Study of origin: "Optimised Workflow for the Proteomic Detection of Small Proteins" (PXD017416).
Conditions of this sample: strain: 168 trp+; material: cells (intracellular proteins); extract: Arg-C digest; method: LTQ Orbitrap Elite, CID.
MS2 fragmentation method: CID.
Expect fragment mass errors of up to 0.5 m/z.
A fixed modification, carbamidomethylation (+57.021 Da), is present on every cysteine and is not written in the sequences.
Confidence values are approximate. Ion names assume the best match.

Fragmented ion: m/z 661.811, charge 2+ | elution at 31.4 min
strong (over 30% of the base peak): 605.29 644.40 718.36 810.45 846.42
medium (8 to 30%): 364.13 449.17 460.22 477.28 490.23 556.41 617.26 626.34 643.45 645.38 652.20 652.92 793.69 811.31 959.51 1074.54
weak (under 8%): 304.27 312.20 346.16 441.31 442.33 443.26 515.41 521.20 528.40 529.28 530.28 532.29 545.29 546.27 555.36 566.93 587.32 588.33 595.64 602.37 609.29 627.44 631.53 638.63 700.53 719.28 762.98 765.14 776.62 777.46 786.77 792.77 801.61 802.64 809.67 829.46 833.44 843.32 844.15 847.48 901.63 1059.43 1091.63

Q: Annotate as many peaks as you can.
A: y2 at 304.27, b3-H2O at 346.16, b3 at 364.13, a4 at 449.17, b4-NH3 at 460.22, b4 at 477.28, y4 at 490.23, y5 at 605.29, parent-H2O^2 at 652.92, y6 at 718.36, y6 iso1 at 719.28, y7-NH3 at 829.46, b7 at 833.44, y7 at 846.42, y7 iso1 at 847.48, y8 at 959.51, y9 at 1074.54

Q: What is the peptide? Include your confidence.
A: FTDIQIDGEER (0.99)

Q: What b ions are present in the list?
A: b3, b4 and b7.